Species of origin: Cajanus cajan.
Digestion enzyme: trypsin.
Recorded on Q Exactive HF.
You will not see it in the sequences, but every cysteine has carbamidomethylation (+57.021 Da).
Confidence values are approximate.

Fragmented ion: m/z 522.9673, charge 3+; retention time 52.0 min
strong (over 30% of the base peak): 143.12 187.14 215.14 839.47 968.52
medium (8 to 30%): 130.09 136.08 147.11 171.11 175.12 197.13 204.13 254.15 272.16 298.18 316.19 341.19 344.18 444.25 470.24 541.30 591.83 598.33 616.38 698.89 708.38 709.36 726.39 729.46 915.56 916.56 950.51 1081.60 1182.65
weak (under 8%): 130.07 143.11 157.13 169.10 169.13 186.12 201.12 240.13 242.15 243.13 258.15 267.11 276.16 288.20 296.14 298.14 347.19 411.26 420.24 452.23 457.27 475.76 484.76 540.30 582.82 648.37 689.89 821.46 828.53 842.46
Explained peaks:
y1 +K	147.11
y2 +G	204.13
y3 +H	341.19
y4 +E	470.24
y5 +K	598.33
y6 +Q	726.39
y7 +I	839.47
y7++	420.24
y8 +E	968.52
y8++	484.76
y9 +L	1081.60
y9++	541.30
y10 +T	1182.65
y10++	591.83
y11++ +L	648.37
y12++ +T	698.89
b2 +AV	171.11
b3 +T	272.16
y1-NH3	130.09
y2-H2O	186.12
y4-H2O	452.23
y6-H2O	708.38
y6-NH3	709.36
y7-H2O	821.46
y8-H2O	950.51
y8-H2O++	475.76
y10-H2O++	582.82
y12-H2O++	689.89
b3-H2O	254.15
a2	143.12
TL-CO internal	187.14
TL-H2O internal	197.13
VT internal	201.12
TL internal	215.14
KE-H2O internal	240.13
IQ internal	242.15
LE internal	243.13
KE internal	258.15
EH internal	267.11
TLT-H2O internal	298.18
TLT internal	316.19
TLE internal	344.18
LTLE internal	457.27
Top candidate: AVTLTLEIQKEHGK
Posterior probability: 0.99
Mods: none; Molecular formula: C69H119N19O22; Theoretical neutral mass: 1565.8777 Da; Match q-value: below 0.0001; Observed mass: 1565.880 Da; Residues the ladder does not order: A1-V2